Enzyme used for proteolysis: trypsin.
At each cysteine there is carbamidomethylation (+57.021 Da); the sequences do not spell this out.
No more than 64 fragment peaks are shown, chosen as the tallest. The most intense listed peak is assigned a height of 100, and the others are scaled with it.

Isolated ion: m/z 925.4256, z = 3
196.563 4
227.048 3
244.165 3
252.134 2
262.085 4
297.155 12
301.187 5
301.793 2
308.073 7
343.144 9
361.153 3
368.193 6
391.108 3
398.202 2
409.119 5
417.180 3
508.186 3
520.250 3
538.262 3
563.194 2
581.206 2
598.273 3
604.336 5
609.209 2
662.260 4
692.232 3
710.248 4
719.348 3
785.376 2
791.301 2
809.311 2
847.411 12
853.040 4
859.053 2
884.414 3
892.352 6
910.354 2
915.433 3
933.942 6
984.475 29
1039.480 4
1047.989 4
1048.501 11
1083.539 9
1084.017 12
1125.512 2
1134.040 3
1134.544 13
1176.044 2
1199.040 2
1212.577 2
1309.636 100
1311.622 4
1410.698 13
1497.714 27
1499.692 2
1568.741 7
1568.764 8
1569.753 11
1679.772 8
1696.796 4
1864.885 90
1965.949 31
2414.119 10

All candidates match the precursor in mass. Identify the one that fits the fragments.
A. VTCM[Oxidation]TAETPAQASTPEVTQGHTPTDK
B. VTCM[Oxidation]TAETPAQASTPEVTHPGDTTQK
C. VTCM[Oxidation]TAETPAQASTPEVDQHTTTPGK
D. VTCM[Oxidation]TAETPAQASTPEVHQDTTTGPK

VTCM[Oxidation]TAETPAQASTPEVHQDTTTGPK, listed as D.

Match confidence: 99%
Assignments:
244.165: y2
262.085: int. TC
297.155: int. PAQ
301.187: y3
308.073: int. CM[Oxidation]
343.144: b3-H2O
361.153: b3
368.193: int. PAQA
391.108: int. TCM[Oxidation]-H2O
398.202: int. TPAQ
409.119: int. TCM[Oxidation]
508.186: b4
598.273: y11-NH3++
604.336: y6
662.260: b6-H2O
719.348: y7
791.301: b7-H2O
809.311: b7
847.411: y8
884.414: y17++
892.352: b8-H2O
910.354: b8
984.475: y9
1039.480: y20-NH3++
1047.989: y20++
1083.539: y10
1125.512: y22-NH3++
1134.040: y22++
1199.040: y23-NH3++
1212.577: y11
1309.636: y12
1410.698: y13
1497.714: y14
1568.764: y15
1679.772: y16-NH3
1696.796: y16
1864.885: y18
1965.949: y19
2414.119: y23